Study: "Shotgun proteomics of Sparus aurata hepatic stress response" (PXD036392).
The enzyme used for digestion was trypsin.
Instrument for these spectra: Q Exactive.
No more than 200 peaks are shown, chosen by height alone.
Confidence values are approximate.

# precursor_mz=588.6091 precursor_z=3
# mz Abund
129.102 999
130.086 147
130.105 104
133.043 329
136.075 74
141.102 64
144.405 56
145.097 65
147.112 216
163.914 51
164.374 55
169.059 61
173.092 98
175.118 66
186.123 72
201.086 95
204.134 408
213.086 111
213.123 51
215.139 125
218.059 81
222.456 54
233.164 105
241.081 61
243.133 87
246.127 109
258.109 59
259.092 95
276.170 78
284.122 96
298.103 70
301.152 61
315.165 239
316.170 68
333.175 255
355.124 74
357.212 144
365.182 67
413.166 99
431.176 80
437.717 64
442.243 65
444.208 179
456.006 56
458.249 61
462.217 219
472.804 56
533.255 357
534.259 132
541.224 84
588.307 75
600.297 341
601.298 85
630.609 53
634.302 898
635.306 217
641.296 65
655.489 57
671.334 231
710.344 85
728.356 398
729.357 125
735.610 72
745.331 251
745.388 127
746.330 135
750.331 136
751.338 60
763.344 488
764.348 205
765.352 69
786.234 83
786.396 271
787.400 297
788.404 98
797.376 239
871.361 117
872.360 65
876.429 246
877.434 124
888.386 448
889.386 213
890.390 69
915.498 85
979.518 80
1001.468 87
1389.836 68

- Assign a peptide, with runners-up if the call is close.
  KVEQDAGC(cam)LETAEEGK, high, 99%

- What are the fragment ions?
  129.102 -> y1-H2O, 130.086 -> y1-NH3, 130.105 -> y1-H2O isotope, 133.043 -> imm C(cam), 145.097 -> internal-TA-CO, 147.112 -> y1, 173.092 -> internal-TA, 186.123 -> y2-H2O, 201.086 -> internal-AE, 204.134 -> y2, 215.139 -> internal-LE-CO, 218.059 -> internal-GC(cam), 241.081 -> internal-EE-H2O, 243.133 -> internal-LE, 258.109 -> internal-EQ, 259.092 -> internal-EE, 315.165 -> y3-H2O, 316.170 -> y3-H2O isotope, 333.175 -> y3, 357.212 -> b3, 431.176 -> internal-ETAE, 444.208 -> y4-H2O, 462.217 -> y4, 533.255 -> y5, 534.259 -> y5 isotope, 600.297 -> b5, 601.298 -> b5 isotope, 634.302 -> y6, 635.306 -> y6 isotope, 671.334 -> b6, 710.344 -> b7-H2O, 728.356 -> b7, 729.357 -> b7 isotope, 745.331 -> y7-H2O, 746.330 -> y7-H2O isotope, 763.344 -> y7, 764.348 -> y7 isotope, 765.352 -> y7 2nd isotope, 871.361 -> b8-NH3, 872.360 -> b8-NH3 isotope, 876.429 -> y8, 877.434 -> y8 isotope, 888.386 -> b8, 889.386 -> b8 isotope, 890.390 -> b8 2nd isotope, 1001.468 -> b9

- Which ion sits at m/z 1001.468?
  Assignment for m/z 1001.468: b9, i.e. the first 9 residues (KVEQDAGCL), charge 1+.

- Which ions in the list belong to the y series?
  y1, y2, y3, y4, y5, y6, y7 and y8.